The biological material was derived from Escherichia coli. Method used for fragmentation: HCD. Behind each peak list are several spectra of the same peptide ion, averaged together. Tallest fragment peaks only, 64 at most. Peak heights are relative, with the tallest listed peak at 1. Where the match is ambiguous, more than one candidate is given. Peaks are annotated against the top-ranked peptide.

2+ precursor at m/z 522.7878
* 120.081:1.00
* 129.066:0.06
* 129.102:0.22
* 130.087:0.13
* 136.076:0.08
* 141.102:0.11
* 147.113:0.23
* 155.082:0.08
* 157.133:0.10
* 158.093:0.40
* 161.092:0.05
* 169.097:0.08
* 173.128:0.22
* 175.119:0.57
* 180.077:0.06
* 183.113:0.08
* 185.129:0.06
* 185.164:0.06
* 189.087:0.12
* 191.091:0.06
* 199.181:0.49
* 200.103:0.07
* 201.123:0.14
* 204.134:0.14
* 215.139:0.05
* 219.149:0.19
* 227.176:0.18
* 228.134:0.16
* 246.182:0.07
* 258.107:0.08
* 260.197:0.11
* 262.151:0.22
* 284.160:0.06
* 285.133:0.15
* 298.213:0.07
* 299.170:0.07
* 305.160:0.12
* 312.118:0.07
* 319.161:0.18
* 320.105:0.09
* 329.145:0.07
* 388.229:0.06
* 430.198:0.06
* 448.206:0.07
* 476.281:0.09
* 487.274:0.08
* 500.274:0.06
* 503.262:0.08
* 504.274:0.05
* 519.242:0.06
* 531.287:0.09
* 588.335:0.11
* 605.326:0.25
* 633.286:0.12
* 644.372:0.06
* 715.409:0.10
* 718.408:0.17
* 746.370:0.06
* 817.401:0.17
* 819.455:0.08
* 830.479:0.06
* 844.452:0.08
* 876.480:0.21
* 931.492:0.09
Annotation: {"y1 +R": 175.12, "y2 +S": 262.15, "y4 +TL": 476.28, "y5 +E": 605.33, "y6 +L": 718.41, "y7 +T": 819.46, "y8 +G": 876.48, "y9++ +P": 487.27, "b2 +AP": 169.10, "y1-NH3": 158.09, "a2": 141.10}
Rank 1: APGTLETLSR [99%]
Chemical formula: C44H77N13O16; Calculated mass: 1043.5611 Da; Explained intensity: 26%; Protein: Serine/threonine kinase YeaG (yeaG, P0ACY3); Organism: Escherichia coli; Residues whose order the peaks leave open: T7-L8